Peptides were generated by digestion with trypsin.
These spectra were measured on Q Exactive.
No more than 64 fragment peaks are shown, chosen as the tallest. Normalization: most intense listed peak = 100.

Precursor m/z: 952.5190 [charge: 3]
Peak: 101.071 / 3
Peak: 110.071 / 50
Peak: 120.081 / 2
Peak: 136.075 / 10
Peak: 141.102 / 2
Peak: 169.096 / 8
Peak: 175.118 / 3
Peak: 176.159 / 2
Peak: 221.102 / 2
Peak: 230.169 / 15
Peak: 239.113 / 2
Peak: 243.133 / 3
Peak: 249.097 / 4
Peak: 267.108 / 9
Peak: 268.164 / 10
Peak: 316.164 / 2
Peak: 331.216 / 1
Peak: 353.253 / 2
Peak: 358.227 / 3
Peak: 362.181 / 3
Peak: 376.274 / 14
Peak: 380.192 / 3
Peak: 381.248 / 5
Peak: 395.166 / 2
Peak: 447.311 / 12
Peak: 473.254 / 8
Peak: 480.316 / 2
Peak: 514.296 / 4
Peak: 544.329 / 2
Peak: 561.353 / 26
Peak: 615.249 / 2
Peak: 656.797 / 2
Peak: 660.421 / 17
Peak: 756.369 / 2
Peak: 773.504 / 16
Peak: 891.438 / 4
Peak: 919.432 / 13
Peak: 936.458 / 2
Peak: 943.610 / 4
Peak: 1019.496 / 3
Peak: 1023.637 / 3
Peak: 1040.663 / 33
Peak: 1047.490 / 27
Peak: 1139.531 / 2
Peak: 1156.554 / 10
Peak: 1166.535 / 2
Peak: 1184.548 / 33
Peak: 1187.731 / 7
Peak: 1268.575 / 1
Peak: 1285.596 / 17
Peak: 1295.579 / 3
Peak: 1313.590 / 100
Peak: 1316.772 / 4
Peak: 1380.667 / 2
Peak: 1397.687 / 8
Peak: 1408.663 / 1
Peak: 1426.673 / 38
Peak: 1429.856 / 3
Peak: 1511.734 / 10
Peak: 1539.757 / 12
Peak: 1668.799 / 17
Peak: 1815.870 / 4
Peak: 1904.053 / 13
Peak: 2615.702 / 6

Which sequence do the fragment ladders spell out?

The neutral mass of the precursor (m/z 952.5190, 3+) is 2854.535 Da.

The y ions, taken from the C-terminus, build up from water plus a proton (19.018):
y1 376.274: +357.256 = K(+229.16)
y2 447.311: +71.037 = A
y3 561.353: +114.042 = N
y4 660.421: +99.068 = V
y5 773.504: +113.083 = L/I
y7 943.610: +170.106 = tentatively A + V, or G + L/I, order unknown
y8 1040.663: +97.053 = P
y9 1187.731: +147.068 = F
y10 1316.772: +129.041 = E
y11 1429.856: +113.084 = L/I
From the last y ion up to MH+: 1425.69 = an unassigned stretch

b ladder from the N-terminus, baseline proton = 1.007:
b2 473.254: +472.247 = tentatively D + Q, or E + N, or G + W, after taking off the terminal +229.16, order unknown
b? 756.369: +283.115 = tentatively P + W, order unknown
b? 919.432: +163.063 = Y
b? 1047.490: +128.058 = Q
b? 1184.548: +137.058 = H
b? 1313.590: +129.042 = E
b? 1426.673: +113.083 = L/I
b? 1539.757: +113.084 = L/I
b? 1668.799: +129.042 = E
b? 1815.870: +147.071 = F

Sequence with mass gaps: <472.247><283.115>YQHELLEFP<170.106>LVNAK(+229.16). Leu and Ile weigh the same, so both are written L.

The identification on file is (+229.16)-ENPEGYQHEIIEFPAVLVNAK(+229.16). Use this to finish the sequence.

472.247 = (+229.16)-EN (calculated 472.248)
283.115 = PEG (calculated 283.117)
170.106 = AV (calculated 170.106)
Whole peptide: calculated 2854.527 Da, measured 2854.535.

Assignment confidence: 99%
Fragment ions: 101.071 [immonium Q]; 110.071 [immonium H]; 120.081 [immonium F]; 136.075 [immonium Y]; 141.102 [int PA-CO]; 169.096 [int PA]; 230.169 [tag ion]; 239.113 [int HE-CO]; 243.133 [int EI]; 249.097 [int HE-H2O]; 267.108 [int HE]; 268.164 [int PAV]; 316.164 [int FPA]; 331.216 [a1]; 362.181 [int HEI-H2O]; 376.274 [y1]; 380.192 [int HEI]; 381.248 [int PAVL]; 395.166 [int QHE]; 447.311 [y2]; 473.254 [b2]; 480.316 [int PAVLV]; 544.329 [y3-NH3]; 561.353 [y3]; 660.421 [y4]; 756.369 [b5]; 773.504 [y5]; 891.438 [a6]; 919.432 [b6]; 943.610 [y7]; 1019.496 [a7]; 1023.637 [y8-NH3]; 1040.663 [y8]; 1047.490 [b7]; 1156.554 [a8]; 1166.535 [b8-H2O]; 1184.548 [b8]; 1187.731 [y9]; 1285.596 [a9]; 1295.579 [b9-H2O]; 1313.590 [b9]; 1316.772 [y10]; 1408.663 [b10-H2O]; 1426.673 [b10]; 1429.856 [y11]; 1539.757 [b11]; 1668.799 [b12]; 1815.870 [b13]